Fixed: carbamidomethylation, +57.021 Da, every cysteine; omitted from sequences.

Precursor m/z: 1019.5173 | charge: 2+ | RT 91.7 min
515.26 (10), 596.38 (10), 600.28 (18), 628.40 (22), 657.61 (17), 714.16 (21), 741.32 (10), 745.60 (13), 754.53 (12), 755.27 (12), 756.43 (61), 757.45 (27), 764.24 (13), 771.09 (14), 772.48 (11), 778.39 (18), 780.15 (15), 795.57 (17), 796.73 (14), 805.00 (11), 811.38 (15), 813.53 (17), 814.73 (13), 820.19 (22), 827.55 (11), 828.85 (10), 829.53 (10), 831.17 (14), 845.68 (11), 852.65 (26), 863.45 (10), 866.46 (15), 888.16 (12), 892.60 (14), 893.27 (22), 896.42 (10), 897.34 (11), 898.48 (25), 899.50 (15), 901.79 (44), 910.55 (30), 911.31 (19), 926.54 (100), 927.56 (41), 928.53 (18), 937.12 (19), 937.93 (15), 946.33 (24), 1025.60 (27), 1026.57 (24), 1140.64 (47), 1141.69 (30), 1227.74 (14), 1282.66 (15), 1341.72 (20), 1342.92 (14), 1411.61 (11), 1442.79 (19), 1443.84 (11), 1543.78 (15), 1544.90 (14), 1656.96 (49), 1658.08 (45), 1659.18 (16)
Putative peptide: VMRQIQGLVDSNTTLYAE
How sure: near certain
Next best: none in contention
Modified residues: none
Molecular formula: C87H144N24O30S
Precursor error: -0.0 ppm
Cleavages seen: 12 of 17
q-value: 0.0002
From protein: Probable pyruvate decarboxylase Pdc101 (pdc101, Q92345)
Position in protein: 376-393
Organism: Schizosaccharomyces pombe
Neutral mass: 2037.020 Da
Order taken from the database: V1-Q4, Y16-E18
Peaks accounted for: b4 = 515.26 | y5 = 596.38 | b5 = 628.40 | b6 = 756.43 | b6+i = 757.45 | y7 = 811.38 | b7 = 813.53 | y8 = 898.48 | y8+i = 899.50 | b8 = 926.54 | b8+i = 927.56 | b9 = 1025.60 | b10 = 1140.64 | b10+i = 1141.69 | b11 = 1227.74 | y12 = 1282.66 | b12 = 1341.72 | b12+i = 1342.92 | b13 = 1442.79 | b13+i = 1443.84 | b14 = 1543.78 | b14+i = 1544.90 | b15 = 1656.96 | b15+i = 1658.08

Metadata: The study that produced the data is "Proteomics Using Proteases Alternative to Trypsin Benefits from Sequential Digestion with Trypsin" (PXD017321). This sample is of Schizosaccharomyces pombe OY26 origin. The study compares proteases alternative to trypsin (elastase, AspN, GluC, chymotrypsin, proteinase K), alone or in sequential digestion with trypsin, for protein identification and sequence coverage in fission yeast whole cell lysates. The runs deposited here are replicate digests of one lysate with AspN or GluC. Sample details: strain: oy26; material: whole cell lysate; extract: in-gel digest with GluC. The peptides result from digestion with Glu-C. Acquisition details: instrument LTQ Orbitrap Elite, fragmentation CID. Fragment masses are of low resolution, good to about 0.5 m/z.